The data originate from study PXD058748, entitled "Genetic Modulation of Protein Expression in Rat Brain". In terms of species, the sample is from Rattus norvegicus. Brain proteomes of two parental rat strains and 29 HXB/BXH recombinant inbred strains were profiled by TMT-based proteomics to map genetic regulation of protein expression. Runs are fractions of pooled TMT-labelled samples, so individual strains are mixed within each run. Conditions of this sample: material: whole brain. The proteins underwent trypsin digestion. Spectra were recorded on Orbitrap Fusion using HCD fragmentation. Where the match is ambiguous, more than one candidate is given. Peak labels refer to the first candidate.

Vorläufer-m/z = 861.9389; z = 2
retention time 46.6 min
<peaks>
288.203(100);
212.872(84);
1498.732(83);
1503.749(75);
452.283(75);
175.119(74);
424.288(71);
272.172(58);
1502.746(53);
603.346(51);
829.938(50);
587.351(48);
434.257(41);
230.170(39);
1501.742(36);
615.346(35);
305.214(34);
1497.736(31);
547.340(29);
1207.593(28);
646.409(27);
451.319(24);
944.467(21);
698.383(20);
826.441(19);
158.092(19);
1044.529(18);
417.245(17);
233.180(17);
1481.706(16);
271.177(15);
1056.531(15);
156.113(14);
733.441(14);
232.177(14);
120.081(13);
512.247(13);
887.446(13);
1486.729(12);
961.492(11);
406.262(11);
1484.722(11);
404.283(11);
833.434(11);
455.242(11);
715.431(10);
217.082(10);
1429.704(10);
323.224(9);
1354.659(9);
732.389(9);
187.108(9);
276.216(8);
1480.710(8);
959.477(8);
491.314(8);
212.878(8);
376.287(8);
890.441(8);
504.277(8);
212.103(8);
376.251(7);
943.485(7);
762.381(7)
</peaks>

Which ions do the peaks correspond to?
mz,ion
288.203,y2
452.283,b1
175.119,y1
424.288,a1
603.346,y5
829.938,p-CH4SO++
587.351,a2
615.346,b2
305.214,whole tag
1207.593,y10-CH4SO
944.467,y8-NH3
698.383,b3-CH4SO
826.441,b4-CH4SO
158.092,y1-NH3
1044.529,y9-CH4SO
417.245,y3
271.177,y2-NH3
1056.531,b6-CH4SO
120.081,F immonium
961.492,y8
833.434,y7
732.389,y6
890.441,b4
504.277,y4
943.485,y8-H2O
762.381,b3

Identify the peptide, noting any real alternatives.
#1 (tmtpro)-FYM(ox)QTEVSELR (confidence 0.99)